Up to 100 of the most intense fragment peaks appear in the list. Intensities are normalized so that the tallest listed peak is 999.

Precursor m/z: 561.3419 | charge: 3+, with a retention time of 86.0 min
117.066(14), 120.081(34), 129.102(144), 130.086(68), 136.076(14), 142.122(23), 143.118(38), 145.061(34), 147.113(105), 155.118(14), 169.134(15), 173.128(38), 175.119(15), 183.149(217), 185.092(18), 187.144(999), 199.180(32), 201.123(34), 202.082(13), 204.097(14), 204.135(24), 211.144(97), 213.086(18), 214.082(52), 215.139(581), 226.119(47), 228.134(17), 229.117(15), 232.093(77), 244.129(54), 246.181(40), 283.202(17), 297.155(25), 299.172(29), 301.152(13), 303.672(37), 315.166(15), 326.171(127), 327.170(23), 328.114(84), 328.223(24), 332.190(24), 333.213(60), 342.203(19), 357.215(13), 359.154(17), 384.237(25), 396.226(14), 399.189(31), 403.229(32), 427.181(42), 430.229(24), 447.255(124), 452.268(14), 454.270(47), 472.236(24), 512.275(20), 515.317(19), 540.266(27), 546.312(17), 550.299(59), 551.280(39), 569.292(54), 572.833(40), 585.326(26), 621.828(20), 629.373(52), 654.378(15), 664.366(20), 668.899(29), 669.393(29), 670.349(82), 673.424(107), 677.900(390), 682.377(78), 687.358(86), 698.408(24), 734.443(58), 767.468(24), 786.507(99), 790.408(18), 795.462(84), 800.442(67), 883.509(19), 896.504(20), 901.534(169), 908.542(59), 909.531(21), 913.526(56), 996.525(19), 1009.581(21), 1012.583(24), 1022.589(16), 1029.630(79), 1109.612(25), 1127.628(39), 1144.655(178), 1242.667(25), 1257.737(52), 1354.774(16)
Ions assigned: 187.144: a2; 215.139: b2; 677.900: y12++; 183.149: int IP-CO; 1144.655: y10; 901.534: y8; 129.102: y1-H2O; 326.171: int PLD; 447.255: y4; 673.424: y6; 147.113: y1; 786.507: y7; 211.144: int IP; 1029.630: y9; 682.377: int PLDKDL; 130.086: y1-NH3; 333.213: y3; 734.443: y13++; 244.129: int DK; 569.292: int PLDKD; 1257.737: y11; 629.373: y11++; 246.181: y2; 572.833: y10++; 1127.628: y10-NH3; 201.123: int LD-CO; 669.393: y12-NH3++; 668.899: y12-H2O++; 297.155: int INS-H2O; 328.223: b3; 472.236: int LDKD; 430.229: y4-NH3; 896.504: b8; 515.317: y9++; 342.203: int DLI; 228.134: int IN; 359.154: int DKD; 315.166: int INS; 229.117: int LD; 452.268: y12+++; 202.082: int NS; 301.152: int NSV; 357.215: int LDK
Peptide candidates:
* TLIPLDKDLIINSVK: 99%
Modified residues: none | Elemental formula: C77H136N18O23 | Intensity explained: 70% | Bond coverage: 12 of 14 | Source protein: Alpha-ketoacid dehydrogenase subunit beta (IGS65_008295, A0AAX1K1N5) | Protein's organism: Streptococcus mutans | Observed mass: 1681.004 Da

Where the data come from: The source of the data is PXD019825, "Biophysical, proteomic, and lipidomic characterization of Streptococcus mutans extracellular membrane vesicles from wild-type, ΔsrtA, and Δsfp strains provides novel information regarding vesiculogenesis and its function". The sample originates from Streptococcus mutans serotype C. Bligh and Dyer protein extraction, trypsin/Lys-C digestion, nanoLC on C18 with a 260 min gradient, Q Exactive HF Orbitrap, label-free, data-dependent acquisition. Experimental condition: material: cytoplasmic membrane; medium: Terleckyj defined medium; genotype: wild type. Protein cleavage by trypsin. Instrument | Q Exactive HF.